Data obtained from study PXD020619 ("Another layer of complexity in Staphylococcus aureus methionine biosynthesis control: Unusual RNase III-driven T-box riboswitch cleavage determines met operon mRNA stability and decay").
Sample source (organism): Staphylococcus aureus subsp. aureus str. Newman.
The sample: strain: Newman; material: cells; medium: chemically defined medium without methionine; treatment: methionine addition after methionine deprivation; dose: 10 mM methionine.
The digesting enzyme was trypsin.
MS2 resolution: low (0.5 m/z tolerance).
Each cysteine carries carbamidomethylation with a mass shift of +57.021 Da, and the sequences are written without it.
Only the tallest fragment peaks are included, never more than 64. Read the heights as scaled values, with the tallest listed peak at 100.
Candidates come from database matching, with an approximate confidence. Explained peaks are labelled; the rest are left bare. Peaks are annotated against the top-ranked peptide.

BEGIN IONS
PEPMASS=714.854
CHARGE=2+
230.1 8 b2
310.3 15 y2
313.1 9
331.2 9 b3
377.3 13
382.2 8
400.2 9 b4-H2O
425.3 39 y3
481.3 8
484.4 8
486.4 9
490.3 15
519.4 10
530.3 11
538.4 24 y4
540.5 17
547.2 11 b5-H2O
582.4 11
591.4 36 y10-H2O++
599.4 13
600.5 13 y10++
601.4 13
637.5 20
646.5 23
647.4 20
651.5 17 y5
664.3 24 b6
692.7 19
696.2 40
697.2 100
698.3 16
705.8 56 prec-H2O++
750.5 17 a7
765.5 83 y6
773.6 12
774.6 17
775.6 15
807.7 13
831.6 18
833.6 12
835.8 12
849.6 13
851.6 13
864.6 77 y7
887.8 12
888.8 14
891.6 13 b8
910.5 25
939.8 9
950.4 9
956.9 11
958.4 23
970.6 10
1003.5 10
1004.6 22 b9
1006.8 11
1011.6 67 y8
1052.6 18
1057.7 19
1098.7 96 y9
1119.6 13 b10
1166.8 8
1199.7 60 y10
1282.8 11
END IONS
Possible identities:
  NDTSFVNIIDYK	high, 99%
Modifications: none
Calculated monoisotopic mass: 1427.6933 Da
Cleavages seen: 9 of 11
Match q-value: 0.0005
From protein: ATP-dependent helicase/deoxyribonuclease subunit B (addB, A6QFH7)
Protein positions: 936-947
Organism: Staphylococcus aureus